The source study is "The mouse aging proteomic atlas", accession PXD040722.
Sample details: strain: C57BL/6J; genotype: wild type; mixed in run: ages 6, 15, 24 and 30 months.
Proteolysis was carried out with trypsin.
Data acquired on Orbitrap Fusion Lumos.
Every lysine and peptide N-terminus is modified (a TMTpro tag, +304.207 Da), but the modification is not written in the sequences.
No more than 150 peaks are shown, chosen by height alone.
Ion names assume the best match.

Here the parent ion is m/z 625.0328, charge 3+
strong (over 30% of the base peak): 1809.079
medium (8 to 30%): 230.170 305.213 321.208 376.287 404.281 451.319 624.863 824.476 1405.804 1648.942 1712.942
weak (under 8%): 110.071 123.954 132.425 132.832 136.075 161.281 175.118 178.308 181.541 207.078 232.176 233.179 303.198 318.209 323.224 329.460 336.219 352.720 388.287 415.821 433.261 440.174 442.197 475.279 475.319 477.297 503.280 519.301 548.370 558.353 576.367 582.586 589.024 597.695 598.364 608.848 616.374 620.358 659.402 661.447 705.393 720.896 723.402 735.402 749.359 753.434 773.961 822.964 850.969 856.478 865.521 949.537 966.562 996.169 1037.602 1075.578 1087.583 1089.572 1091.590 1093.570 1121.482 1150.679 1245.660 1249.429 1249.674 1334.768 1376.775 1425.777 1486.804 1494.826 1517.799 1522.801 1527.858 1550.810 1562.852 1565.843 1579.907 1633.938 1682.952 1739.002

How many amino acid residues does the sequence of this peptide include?
It has 12 residues.

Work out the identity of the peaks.
  376.287 a1
  305.213 whole tag
  404.281 b1
  1405.804 y11-CH4SO
  451.319 y1
  966.562 y6
  433.261 y5++
  475.319 b2
  1037.602 y7
  1334.768 y10-CH4SO
  735.402 y11++
  659.402 b4-CH4SO
  1150.679 y8
  548.370 a3
  576.367 b3
  558.353 b3-H2O
  519.301 y7++
  865.521 y5
  949.537 y6-NH3
  705.393 b4-H2O
  352.720 y3-NH3++
  723.402 b4

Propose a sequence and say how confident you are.
VATM(ox)LATGSNRK [very high, 99%]

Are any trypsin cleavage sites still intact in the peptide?
Yes, 1: after R11.